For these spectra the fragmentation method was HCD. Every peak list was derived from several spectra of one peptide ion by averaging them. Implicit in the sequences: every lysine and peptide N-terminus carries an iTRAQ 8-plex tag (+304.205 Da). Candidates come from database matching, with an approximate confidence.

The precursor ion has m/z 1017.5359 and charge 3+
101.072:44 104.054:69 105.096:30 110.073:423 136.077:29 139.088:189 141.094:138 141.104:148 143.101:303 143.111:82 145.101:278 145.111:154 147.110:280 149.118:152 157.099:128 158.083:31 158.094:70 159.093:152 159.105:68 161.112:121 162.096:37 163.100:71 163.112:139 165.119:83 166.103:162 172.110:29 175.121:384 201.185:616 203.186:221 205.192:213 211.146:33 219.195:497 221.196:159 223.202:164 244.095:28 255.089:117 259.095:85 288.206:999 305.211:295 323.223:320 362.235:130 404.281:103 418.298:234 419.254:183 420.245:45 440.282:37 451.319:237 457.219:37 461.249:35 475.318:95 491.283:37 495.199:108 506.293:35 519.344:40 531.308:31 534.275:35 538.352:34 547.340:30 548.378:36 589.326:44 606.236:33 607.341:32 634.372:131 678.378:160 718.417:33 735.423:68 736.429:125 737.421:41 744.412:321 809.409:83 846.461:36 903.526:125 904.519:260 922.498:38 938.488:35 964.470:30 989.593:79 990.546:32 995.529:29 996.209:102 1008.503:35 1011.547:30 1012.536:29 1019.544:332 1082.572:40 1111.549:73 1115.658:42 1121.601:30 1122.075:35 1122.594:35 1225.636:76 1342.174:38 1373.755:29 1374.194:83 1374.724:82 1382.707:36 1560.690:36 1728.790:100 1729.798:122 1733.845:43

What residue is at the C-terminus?
Arginine, written R.

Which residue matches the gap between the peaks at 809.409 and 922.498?
A gap of 113.089 fits leucine or isoleucine (L/I), residue mass 113.084.

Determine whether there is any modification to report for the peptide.
Yes. What should be reported: oxidation on M14.

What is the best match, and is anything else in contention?
NSTAMLTTFNEVNM(ox)KPIMDLR (95%) or NSTAM(ox)LTTFNEVNMKPIMDLR (5%)

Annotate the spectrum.
Imm-M at 104.05; y1-NH3 at 158.09; y1 at 175.12; y2 at 288.21; tag ion at 305.21; b1 at 419.25; int PIMD at 457.22; b2 at 506.29; y4 at 534.28; b3-H2O at 589.33; b3 at 607.34; b4 at 678.38; y6 at 744.41; b5 at 809.41; b6 at 922.50; precursor-CH4SO(3+) at 996.21; precursor-H2O(3+) at 1011.55; y16(2+) at 1121.60

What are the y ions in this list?
y1, y2, y4, y6 and y16.

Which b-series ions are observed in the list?
b1, b2, b3, b4, b5 and b6.

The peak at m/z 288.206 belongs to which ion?
The m/z 288.206 peak is y2, meaning the last 2 residues (LR), charge 1+.

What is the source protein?
Dihydrolipoyllysine-residue succinyltransferase component of 2-oxoglutarate dehydrogenase complex (sucB, P0AFG6), residues 197 to 217.